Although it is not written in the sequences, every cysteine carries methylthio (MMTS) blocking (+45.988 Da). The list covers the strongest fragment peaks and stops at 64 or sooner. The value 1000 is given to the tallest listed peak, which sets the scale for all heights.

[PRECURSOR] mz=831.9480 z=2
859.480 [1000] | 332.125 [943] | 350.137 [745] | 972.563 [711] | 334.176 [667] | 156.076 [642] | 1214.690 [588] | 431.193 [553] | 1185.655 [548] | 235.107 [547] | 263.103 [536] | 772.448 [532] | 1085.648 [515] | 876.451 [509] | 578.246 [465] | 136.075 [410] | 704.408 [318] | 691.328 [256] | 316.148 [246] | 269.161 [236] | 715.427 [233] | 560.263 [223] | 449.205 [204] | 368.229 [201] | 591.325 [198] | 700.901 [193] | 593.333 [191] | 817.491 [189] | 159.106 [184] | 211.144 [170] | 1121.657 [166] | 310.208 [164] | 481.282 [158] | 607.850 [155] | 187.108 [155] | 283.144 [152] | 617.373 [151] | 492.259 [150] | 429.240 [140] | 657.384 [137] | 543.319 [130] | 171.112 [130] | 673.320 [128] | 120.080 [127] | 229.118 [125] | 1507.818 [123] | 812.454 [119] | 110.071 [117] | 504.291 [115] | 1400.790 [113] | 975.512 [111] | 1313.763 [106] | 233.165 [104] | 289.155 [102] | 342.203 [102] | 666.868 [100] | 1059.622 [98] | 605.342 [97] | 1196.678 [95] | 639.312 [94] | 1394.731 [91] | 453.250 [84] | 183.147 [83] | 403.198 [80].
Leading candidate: DFSVELLSGPHIVLH
Confidence in the match: 99%
Modified residues: none
Formula: C77H119N19O22
Calculated monoisotopic mass: 1661.8777 Da
Precursor mass error: +2.2 ppm
Intensity explained: 68%
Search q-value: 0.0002
Peptide ends: one end was not made by the enzyme
Order not fixed by the main ion series: D1-F2, P10-I12
Labelled peaks: immonium H = 110.071, immonium F = 120.080, y1 = 156.076, int(SV) = 187.108, int(VE) = 229.118, a2 = 235.107, b2 = 263.103, y2 = 269.161, int(SVE) = 316.148, b3-H2O = 332.125, int(FSV) = 334.176, int(VEL) = 342.203, b3 = 350.137, y3 = 368.229, b4-H2O = 431.193, b4 = 449.205, b5 = 578.246, y11++ = 607.850, y12++ = 657.384, b6-H2O = 673.320, b6 = 691.328, y13++ = 700.901, y6 = 715.427, y7 = 772.448, y8 = 859.480, y9 = 972.563, y10 = 1085.648, y11-H2O = 1196.678, y11 = 1214.690, y12 = 1313.763, b13 = 1394.731, y13 = 1400.790, b14 = 1507.818

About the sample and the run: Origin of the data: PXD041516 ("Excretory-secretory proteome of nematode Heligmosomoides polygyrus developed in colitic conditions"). Organism(s): Heligmosomoides polygyrus bakeri. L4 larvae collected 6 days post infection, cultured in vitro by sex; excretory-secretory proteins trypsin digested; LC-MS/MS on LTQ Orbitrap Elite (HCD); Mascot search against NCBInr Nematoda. Recorded for this sample: material: excretory-secretory products; time: L4 stage (6 days post infection). The peptides come from proteins digested with trypsin. The spectra were recorded on LTQ Orbitrap Elite.